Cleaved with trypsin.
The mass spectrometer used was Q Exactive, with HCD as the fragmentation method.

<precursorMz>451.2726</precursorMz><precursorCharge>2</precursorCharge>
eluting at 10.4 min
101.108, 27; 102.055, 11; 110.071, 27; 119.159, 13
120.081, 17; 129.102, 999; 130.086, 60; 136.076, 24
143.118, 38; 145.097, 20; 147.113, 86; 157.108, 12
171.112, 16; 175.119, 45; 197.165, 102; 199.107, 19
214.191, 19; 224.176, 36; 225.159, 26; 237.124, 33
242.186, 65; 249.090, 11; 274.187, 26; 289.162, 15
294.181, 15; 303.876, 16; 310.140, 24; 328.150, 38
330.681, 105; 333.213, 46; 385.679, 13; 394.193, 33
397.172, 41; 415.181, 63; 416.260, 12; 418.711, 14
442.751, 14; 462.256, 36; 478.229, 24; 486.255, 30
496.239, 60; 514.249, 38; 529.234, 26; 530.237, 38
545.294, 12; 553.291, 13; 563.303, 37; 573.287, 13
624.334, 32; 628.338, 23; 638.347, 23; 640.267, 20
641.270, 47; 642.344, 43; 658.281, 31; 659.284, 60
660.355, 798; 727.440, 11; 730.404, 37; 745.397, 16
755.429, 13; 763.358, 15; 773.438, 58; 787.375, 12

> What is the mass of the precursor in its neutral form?
Computed: 900.531 Da. Method: (m/z − 1.00728) × 2.

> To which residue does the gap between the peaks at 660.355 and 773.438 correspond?
The match is leucine or isoleucine (L/I): gap 113.083, residue mass 113.084.

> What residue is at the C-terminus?
The residue is lysine (K).

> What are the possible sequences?
KIPTESVK 99%

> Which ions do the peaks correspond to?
[(101.108, "a1"), (102.055, "imm E"), (129.102, "y1-H2O"), (130.086, "y1-NH3"), (147.113, "y1"), (171.112, "internal PT-CO"), (199.107, "internal PT"), (214.191, "a2"), (224.176, "b2-H2O"), (225.159, "b2-NH3"), (242.186, "b2"), (310.140, "internal PTE-H2O"), (328.150, "internal PTE"), (330.681, "y6++"), (333.213, "y3"), (415.181, "internal PTES"), (462.256, "y4"), (514.249, "internal PTESV"), (545.294, "y5-H2O"), (563.303, "y5"), (638.347, "b6-H2O"), (642.344, "y6-H2O"), (660.355, "y6"), (755.429, "b7"), (773.438, "y7")]

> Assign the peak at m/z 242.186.
The peak at m/z 242.186 comes from b2, that is, the first 2 residues (KI), charge 1+.